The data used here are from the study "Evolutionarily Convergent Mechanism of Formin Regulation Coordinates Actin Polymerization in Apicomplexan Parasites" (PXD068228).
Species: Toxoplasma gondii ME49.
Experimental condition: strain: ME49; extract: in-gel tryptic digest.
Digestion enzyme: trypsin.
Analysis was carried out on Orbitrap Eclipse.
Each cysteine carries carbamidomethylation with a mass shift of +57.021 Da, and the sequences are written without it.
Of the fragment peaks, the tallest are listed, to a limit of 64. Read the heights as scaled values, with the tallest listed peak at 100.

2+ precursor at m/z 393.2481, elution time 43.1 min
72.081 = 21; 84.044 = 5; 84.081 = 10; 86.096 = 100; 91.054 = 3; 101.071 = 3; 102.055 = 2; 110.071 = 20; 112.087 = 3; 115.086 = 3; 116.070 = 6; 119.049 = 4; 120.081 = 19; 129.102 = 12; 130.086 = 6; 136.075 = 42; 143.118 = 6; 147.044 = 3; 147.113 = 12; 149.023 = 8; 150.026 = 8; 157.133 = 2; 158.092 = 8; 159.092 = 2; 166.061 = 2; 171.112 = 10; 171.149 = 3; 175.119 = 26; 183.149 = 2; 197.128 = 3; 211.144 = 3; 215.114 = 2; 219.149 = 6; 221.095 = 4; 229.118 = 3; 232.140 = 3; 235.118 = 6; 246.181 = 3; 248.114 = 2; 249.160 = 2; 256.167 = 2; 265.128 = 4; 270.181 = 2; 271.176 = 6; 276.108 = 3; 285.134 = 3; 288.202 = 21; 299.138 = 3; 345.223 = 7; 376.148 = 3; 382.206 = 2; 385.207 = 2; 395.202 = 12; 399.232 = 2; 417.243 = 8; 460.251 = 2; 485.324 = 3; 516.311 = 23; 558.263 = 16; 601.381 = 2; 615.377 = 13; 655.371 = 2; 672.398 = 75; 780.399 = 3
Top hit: IGVVELR, probability 99%
Modified residues: none
Calculated mass: 784.4807 Da
Error: +1.2 ppm
Protein: Uncharacterized protein (TGME49_235990, S8GE29)
Residues: 1083-1089
Organism: Toxoplasma gondii
Precursor neutral mass: 784.482 Da
Order not shown by the fragments: none
Assignments: {"72.081": "Imm-V", "84.044": "Imm-E-H2O", "86.096": "Imm-L/I", "102.055": "Imm-E", "112.087": "Imm-R-NH3", "143.118": "a2+", "158.092": "y1-NH3+", "171.112": "b2+", "175.119": "y1+", "229.118": "internal VE", "256.167": "internal GVV", "270.181": "b3+", "271.176": "y2-NH3+", "288.202": "y2+", "385.207": "internal GVVE", "399.232": "y3-H2O+", "417.243": "y3+", "516.311": "y4+", "615.377": "y5+", "655.371": "y6-NH3+", "672.398": "y6+"}